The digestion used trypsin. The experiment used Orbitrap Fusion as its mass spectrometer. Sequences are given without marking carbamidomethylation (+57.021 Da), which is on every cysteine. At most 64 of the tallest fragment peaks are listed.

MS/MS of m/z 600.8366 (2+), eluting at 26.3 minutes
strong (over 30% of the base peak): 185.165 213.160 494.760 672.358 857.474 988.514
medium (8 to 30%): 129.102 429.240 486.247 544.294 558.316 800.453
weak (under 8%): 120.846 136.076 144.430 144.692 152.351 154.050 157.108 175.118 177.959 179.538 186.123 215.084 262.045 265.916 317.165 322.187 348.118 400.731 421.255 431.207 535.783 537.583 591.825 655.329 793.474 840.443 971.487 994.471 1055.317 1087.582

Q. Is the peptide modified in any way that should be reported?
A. Negative.

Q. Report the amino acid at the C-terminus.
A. R (arginine).

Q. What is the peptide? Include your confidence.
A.
1) IVMGKNHVFR: 99%

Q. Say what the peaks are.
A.
- 157.11: y1-H2O+
- 175.12: y1+
- 185.17: a2+
- 186.12: internal GK
- 213.16: b2+
- 317.17: internal MGK
- 322.19: y2+
- 400.73: y6++
- 421.26: y3+
- 429.24: y7++
- 431.21: internal MGKN
- 486.25: y8-NH3++
- 494.76: y8++
- 535.78: y9-NH3++
- 544.29: y9++
- 558.32: y4+
- 591.83: prec-H2O++
- 655.33: y5-NH3+
- 672.36: y5+
- 800.45: y6+
- 840.44: y7-NH3+
- 857.47: y7+
- 971.49: y8-NH3+
- 988.51: y8+
- 1087.58: y9+

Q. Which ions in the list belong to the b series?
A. b2.

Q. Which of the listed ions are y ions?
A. y1, y2, y3, y4, y5, y6, y7, y8 and y9.

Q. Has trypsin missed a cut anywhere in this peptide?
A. Missed sites: 1, after K5.